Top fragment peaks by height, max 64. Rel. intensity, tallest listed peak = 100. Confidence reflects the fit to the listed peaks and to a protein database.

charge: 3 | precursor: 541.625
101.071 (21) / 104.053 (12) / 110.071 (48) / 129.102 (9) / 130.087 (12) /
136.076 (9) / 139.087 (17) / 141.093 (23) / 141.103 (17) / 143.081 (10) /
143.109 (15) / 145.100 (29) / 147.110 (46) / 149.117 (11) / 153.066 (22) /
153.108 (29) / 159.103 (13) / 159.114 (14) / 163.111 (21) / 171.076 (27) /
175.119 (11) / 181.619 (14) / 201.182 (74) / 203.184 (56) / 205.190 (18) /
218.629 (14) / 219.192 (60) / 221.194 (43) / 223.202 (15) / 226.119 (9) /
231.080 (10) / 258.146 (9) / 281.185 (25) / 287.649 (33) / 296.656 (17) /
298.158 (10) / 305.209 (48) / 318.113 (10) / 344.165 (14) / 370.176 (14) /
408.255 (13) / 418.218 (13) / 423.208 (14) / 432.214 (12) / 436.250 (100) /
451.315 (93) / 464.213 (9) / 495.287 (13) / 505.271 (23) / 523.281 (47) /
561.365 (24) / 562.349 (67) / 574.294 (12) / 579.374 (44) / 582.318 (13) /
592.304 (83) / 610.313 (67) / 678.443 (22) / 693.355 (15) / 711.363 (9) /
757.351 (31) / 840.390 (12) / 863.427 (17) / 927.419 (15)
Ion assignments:
m/z 436.25: b(1)
m/z 451.32: y(1)
m/z 592.30: b(3)-18
m/z 610.31: b(3)
m/z 562.35: y(2)-17
m/z 305.21: cleaved tag
m/z 523.28: b(2)
m/z 579.37: y(2)
m/z 757.35: b(4)
m/z 561.37: y(2)-18
m/z 505.27: b(2)-18
m/z 678.44: y(3)
m/z 101.07: immonium Q
m/z 693.36: b(4)-64
m/z 927.42: b(6)-18
m/z 582.32: a(3)
m/z 495.29: a(2)
m/z 408.26: a(1)
m/z 104.05: immonium M
m/z 840.39: b(5)-18
Candidate: (itraq8)-MSSM(ox)TSVQK(itraq8) (confidence 0.99)
Mods: an iTRAQ 8-plex tag on the N-terminus, oxidation on M4 and an iTRAQ 8-plex tag on K9
Elemental formula: C53[13C]14H119N17[15N]2O22S2
Monoisotopic mass: 1621.8629 Da
Share of listed intensity explained: 45%
Bond coverage: 7 of 8
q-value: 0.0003
Precursor neutral mass: 1621.853 Da
Residues whose order the peaks leave open: T5-S6

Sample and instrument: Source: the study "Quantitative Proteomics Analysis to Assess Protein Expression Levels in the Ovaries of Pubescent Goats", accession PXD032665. organism=Capra hircus. Sample details: strain: Anhui white goat; material: ovary; itraq mix: prepubertal and pubertal ovaries. enzyme=trypsin. Spectra were acquired on Q Exactive HF.